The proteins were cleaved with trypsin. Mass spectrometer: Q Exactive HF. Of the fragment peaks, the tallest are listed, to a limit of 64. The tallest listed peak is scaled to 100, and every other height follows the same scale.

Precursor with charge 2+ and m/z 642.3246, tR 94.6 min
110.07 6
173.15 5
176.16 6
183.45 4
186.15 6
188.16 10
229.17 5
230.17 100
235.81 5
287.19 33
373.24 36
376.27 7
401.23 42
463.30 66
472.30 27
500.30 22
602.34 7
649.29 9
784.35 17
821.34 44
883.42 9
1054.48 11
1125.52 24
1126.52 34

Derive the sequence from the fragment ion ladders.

Converting the precursor at m/z 642.3246 (2+) to neutral mass gives 1282.635 Da.

Here is the y series, read from the C-terminus and starting from water plus a proton (19.018):
y1 376.27: +357.25 = K(+229.16)
y2 463.30: +87.03 = S
y 784.35: +321.05 = a gap, not read here
y 883.42: +99.07 = V
Going from the last y ion to the whole peptide (MH+): 400.22 = a gap, perhaps G + N, after taking off the terminal +229.16

b ions: N-terminus first, starting mass one proton (1.007):
b1 287.19: +286.18 = G with the terminal +229.16
b2 401.23: +114.04 = N
b3 500.30: +99.07 = V
b4 649.29: +148.99 = C(+45.99)
b6 821.34: +172.05 = a gap, perhaps D + G
(MH+ - H2O) less the final b ion: 444.29 = a gap, perhaps K(+229.16) + S

So far the sequence reads (tmt)-GNVC(mmts)<gap 172.05>SK(tmt), with masses in place of the unread parts.

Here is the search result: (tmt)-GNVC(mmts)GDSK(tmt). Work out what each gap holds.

172.05 = GD (calculated 172.048)
Calculated mass 1282.642 Da; observed 1282.635 Da.

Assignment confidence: almost certain
Labelled peaks:
* 230.17 = tag ion
* 287.19 = b1+
* 373.24 = a2+
* 376.27 = y1+
* 401.23 = b2+
* 463.30 = y2+
* 472.30 = a3+
* 500.30 = b3+
* 649.29 = b4+
* 784.35 = y5+
* 821.34 = b6+
* 883.42 = y6+